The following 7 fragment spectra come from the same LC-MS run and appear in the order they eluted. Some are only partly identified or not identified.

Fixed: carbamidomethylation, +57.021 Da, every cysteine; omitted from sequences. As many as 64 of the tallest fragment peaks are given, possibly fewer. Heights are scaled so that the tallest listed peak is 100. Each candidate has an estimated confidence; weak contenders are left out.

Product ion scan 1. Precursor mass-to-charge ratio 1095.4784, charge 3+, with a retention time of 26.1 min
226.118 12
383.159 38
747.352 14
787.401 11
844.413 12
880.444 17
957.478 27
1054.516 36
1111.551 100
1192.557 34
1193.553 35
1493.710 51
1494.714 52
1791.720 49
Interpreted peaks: y8+ (787.401); y9+ +G (844.413); y10+ +P[+15.9949] (957.478); y11+ +P (1054.516); y12+ +G (1111.551); y16+ (1493.710); y16++ (747.352); b3+ +GPA (226.118); b20+ (1791.720); int P[+15.9949]GPD (383.159); y16+ M+1 (1494.714)
Suggested sequence: GPAGPP[+15.9949]GGP[+15.9949]GDKGDP[+15.9949]GEDGQP[+15.9949]GPDGPP[+15.9949]GPAGTTGQR [0.30]; else anything else [0.70]
Neutral mass: 3283.413 Da

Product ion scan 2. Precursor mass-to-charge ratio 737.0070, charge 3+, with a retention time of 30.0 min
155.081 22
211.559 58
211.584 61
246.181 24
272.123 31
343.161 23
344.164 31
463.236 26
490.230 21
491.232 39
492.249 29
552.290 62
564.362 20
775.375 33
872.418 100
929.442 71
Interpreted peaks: y4+ (492.249); y7+ +PGE (775.375); y8+ +P (872.418); y9+ +G (929.442); b6+ (552.290); b5-H2O+ (463.236); int GP (155.081)
Suggested sequence: RGPP[+15.9949]GAP[+15.9949]GEM[+15.9949]GPQGPPGEP[+15.9949]GFR [0.25]; else RGPP[+15.9949]GAP[+15.9949]GEMGP[+15.9949]QGPPGEP[+15.9949]GFR [0.05]; else anything else [0.70]
Neutral mass: 2207.999 Da

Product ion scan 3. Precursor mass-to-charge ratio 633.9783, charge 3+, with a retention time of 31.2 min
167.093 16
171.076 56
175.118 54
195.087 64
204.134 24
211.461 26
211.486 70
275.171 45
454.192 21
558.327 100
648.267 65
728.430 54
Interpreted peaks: y2+ +GK (204.134); y3+ +A (275.171); y6+ +P[+15.9949]GL (558.327); y8+ +GL (728.430); b2+ +GH (195.087); b7+ (648.267); a2+ (167.093); int P[+15.9949]G (171.076); int P[+15.9949]GP[+15.9949]P[+15.9949]G (454.192)
Suggested sequence: GHP[+15.9949]GP[+15.9949]P[+15.9949]GPP[+15.9949]GEQGLP[+15.9949]GLAGK [0.35]; else anything else [0.65]
Neutral mass: 1898.913 Da

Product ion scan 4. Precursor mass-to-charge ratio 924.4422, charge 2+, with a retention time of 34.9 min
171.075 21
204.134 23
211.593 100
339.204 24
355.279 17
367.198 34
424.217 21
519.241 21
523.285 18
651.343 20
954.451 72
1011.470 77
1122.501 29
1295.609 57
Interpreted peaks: y2+ +GK (204.134); y5+ +GEE (519.241); y10+ (954.451); y11+ +G (1011.470); y14+ +GVQ (1295.609); y12-NH3+ (1122.501); int P[+15.9949]G (171.075); int P[+15.9949]GPV (367.198); int P[+15.9949]GPVG (424.217); int P[+15.9949]GPVGV (523.285)
Suggested sequence: GEP[+15.9949]GPVGVQGPP[+15.9949]GPAGEEGK [0.30]; else anything else [0.70]
Neutral mass: 1846.870 Da

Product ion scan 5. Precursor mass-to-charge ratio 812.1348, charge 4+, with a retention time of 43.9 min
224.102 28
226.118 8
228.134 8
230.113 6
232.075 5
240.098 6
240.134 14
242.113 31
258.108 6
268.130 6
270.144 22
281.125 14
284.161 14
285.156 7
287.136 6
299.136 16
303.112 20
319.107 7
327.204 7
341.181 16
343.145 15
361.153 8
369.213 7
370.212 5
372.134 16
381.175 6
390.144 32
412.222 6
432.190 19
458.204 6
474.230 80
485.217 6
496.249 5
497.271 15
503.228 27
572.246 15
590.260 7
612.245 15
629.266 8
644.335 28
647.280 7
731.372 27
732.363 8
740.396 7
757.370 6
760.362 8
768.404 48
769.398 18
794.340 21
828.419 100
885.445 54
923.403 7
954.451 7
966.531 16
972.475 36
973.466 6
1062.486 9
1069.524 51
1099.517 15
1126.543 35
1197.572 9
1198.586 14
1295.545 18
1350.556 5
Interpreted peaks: y4+ (474.230); y6+ +GL (644.335); y7+ +S (731.372); y8+ +P (828.419); y9+ +G (885.445); y10+ +S (972.475); y11+ +P (1069.524); y12+ +G (1126.543); y13+ +A (1197.572); b3+ +GPS (242.113); b4+ +G (299.136); b14+ (1295.545); y2-NH3+ (287.136); y5-H2O++ (285.156); y10-H2O+ (954.451); b3-H2O+ (224.102); b4-H2O+ (281.125); int AGP (226.118); int VGA (228.134); int GTA (230.113); int SGP[+15.9949]-H2O (240.098); int SGP[+15.9949] (258.108); int P[+15.9949]GV (270.144); int GLP[+15.9949] (284.161); int VVGA (327.204); int GLP[+15.9949]G (341.181); int P[+15.9949]GVV (369.213); int P[+15.9949]GVVGA (497.271)
Suggested sequence: GPSGP[+15.9949]P[+15.9949]GP[+15.9949]DGNKGEP[+15.9949]GVVGAVGTAGPSGPSGLP[+15.9949]GER [0.30]; else anything else [0.70]
Neutral mass: 3244.510 Da

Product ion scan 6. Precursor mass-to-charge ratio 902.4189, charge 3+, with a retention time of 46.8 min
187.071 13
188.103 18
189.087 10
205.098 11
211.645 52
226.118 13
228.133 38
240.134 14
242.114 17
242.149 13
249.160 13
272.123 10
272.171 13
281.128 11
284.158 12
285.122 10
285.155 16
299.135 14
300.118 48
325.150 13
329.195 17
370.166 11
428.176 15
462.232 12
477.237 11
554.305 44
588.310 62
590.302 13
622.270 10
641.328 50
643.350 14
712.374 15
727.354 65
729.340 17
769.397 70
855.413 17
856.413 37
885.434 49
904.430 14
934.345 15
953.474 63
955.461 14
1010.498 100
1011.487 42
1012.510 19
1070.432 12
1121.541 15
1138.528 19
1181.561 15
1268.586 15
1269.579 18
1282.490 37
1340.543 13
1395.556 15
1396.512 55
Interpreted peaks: y2+ +PR (272.171); y3+ +G (329.195); y6+ +GPA (554.305); y7+ +S (641.328); y8+ +A (712.374); y9+ +G (769.397); y10+ +S (856.413); y11+ +P (953.474); y11++ (477.237); y12+ +G (1010.498); b2+ +GF (205.098); b5+ +SGL (462.232); b6+ +Q (590.302); b11+ (1011.487); b13+ +P[+15.9949]G (1181.561); b14+ +S (1268.586); y13-NH3+ (1121.541); b8-NH3+ (727.354); int GE (187.071); int GPA (226.118); int GPS (242.114); int LQ (242.149); int GPSG (299.135); int P[+15.9949]GE (300.118); int GPP[+15.9949]G (325.150); int P[+15.9949]GEQ (428.176); b14+ M+1 (1269.579)
Suggested sequence: GFSGLQGPP[+15.9949]GPP[+15.9949]GSP[+15.9949]GEQGPSGASGPAGPR [0.60]; else anything else [0.40]
Neutral mass: 2704.235 Da

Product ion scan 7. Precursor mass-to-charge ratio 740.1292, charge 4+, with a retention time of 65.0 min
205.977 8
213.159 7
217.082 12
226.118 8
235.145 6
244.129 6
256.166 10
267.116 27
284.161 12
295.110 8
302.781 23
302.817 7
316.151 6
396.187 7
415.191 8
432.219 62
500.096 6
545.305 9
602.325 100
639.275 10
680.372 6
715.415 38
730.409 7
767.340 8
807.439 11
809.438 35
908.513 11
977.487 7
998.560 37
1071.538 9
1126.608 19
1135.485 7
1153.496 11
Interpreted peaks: y4+ (432.219); y5+ +L (545.305); y6+ +G (602.325); y7+ +L (715.415); y10+ +P[+15.9949]GI (998.560); y12+ +GA (1126.608); b14+ (1153.496); y4-NH3+ (415.191); y17-NH3++ (809.438); b8-H2O+ (639.275); b10-H2O+ (767.340); b14-H2O+ (1135.485); int PQ (226.118); int P[+15.9949]GI (284.161); int P[+15.9949]GPQ (396.187)
Suggested sequence: GPSGEAGTAGPP[+15.9949]GTP[+15.9949]GPQGLLGAP[+15.9949]GILGLP[+15.9949]GSR [0.35]; else anything else [0.65]
Neutral mass: 2956.488 Da

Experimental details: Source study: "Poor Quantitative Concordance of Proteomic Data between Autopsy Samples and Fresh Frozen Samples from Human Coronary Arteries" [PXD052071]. In terms of species, the sample is from Homo sapiens. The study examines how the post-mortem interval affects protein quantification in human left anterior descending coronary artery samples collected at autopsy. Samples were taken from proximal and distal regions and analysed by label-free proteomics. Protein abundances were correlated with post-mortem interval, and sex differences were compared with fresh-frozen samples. Sample conditions: material: left anterior descending coronary artery, distal segment. The protein sample was treated with trypsin for digestion. Instrument: Q Exactive HF (fragmentation by HCD).